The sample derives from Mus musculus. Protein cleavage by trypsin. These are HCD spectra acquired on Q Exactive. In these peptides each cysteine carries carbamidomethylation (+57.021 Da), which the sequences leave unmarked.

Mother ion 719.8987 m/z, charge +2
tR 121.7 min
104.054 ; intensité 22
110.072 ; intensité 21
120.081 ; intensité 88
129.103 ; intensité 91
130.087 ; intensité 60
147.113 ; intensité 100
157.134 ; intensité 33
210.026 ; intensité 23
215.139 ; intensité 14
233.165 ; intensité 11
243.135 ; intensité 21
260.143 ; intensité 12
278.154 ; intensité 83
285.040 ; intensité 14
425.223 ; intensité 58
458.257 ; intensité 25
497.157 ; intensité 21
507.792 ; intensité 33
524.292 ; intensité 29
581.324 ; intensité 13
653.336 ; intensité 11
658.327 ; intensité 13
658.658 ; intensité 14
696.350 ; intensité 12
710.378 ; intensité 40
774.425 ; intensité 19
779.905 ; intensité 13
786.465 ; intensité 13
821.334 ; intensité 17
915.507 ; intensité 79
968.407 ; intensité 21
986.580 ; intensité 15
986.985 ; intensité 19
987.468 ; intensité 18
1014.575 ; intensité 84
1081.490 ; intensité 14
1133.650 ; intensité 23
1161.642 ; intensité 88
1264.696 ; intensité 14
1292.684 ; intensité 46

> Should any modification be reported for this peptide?
No, nothing to report.

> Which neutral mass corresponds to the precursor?
1437.783 Da, calculated as (m/z − 1.00728) × 2.

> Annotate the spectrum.
y1 147.113, y2 278.154, y3 425.223, y4 524.292, y5 653.336, b6 786.465, b7 915.507, b7++ 458.257, b8 1014.575, b8++ 507.792, b9 1161.642, b9++ 581.324, b10 1292.684, y1-H2O 129.103, y1-NH3 130.087, y2-H2O 260.143, a2 233.165, a8 986.580, a9 1133.650, a10 1264.696, int(LE-CO) 215.139, int(LE) 243.135, immonium M 104.054, immonium F 120.081

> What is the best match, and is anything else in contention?
IFRQQLEVFMK
Posterior probability: 0.99
Other possibilities: none close

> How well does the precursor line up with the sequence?
Using the theoretical m/z of 719.8974, one obtains an error of +1.8 ppm.

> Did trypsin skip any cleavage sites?
1, namely after R3.